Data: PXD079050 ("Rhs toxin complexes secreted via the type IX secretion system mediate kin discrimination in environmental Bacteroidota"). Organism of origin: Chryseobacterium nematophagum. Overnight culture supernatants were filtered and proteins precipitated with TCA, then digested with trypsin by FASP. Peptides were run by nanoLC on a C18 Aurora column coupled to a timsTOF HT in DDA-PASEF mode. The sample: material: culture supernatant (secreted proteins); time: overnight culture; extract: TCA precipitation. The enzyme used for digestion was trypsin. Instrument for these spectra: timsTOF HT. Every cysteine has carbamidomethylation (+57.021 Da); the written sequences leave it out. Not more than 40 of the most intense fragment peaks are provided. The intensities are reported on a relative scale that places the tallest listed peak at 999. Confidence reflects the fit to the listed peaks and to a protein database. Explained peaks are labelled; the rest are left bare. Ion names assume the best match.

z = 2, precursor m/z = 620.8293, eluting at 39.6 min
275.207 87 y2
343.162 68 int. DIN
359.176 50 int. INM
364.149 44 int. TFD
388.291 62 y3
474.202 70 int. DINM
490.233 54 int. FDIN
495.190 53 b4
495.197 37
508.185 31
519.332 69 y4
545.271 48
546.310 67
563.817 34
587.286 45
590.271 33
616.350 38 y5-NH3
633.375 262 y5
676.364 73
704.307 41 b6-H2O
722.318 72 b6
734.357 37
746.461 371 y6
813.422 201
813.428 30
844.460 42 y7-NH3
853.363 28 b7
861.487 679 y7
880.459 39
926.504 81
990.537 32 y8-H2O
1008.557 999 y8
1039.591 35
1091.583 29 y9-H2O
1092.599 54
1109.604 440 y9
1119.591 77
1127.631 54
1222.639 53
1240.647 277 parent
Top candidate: MTFDINMIKK (99%)
Calculated mass: 1239.6356 Da
Precursor error: +6.8 ppm
Matched intensity: 79%
Bonds covered: 8 of 9
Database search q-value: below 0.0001
Precursor neutral mass: 1239.644 Da
Residues whose order the peaks leave open: none